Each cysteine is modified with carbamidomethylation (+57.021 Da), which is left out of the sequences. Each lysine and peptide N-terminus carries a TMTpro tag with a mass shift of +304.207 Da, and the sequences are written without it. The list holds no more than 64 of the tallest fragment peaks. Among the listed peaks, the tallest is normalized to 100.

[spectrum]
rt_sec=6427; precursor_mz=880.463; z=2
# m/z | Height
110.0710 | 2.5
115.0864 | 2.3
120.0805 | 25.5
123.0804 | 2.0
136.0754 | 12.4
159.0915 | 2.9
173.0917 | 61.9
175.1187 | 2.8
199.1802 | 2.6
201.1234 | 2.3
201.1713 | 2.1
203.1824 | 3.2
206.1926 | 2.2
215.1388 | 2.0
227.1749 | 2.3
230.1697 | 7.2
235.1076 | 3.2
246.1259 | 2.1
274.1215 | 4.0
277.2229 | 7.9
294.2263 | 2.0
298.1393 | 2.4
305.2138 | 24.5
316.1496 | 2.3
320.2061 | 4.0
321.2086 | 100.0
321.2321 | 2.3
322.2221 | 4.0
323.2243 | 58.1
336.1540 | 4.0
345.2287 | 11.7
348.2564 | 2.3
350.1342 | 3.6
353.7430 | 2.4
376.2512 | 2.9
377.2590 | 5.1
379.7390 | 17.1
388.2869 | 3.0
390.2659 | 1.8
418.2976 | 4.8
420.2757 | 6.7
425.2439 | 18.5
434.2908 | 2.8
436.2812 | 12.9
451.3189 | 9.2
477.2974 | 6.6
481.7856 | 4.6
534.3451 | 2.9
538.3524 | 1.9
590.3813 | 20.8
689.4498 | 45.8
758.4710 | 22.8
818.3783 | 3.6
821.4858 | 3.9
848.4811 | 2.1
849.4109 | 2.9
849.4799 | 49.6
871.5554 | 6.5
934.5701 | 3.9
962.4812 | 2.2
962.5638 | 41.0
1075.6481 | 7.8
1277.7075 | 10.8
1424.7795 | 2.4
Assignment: ATLVCLISDFYPG (99%)
Formula: C75[13C]7H127N15[15N]2O23S
Theoretical neutral mass: 1758.9187 Da
Share of listed intensity explained: 50%
Observed mass: 1758.911 Da
Order not shown by the fragments: S8-D9, P12-G13
Peak annotations: F immonium = 120.0805, Y immonium = 136.0754, y2 = 173.0917, LI-CO internal = 199.1802, IS internal = 201.1234, TL internal = 215.1388, LI internal = 227.1749, CL-CO internal = 246.1259, CL internal = 274.1215, ISD-H2O internal = 298.1393, intact tag = 305.2138, ISD internal = 316.1496, y3 = 336.1540, a1 = 348.2564, SDF internal = 350.1342, b1 = 376.2512, b2 = 477.2974, b3 = 590.3813, b4 = 689.4498, a5 = 821.4858, b5 = 849.4799, a6 = 934.5701, b6 = 962.5638, b7 = 1075.6481, b9 = 1277.7075, b10 = 1424.7795

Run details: The sample was taken from Homo sapiens. Digestion enzyme: trypsin. Instrument used: Orbitrap Exploris 480. Fragmentation used: HCD.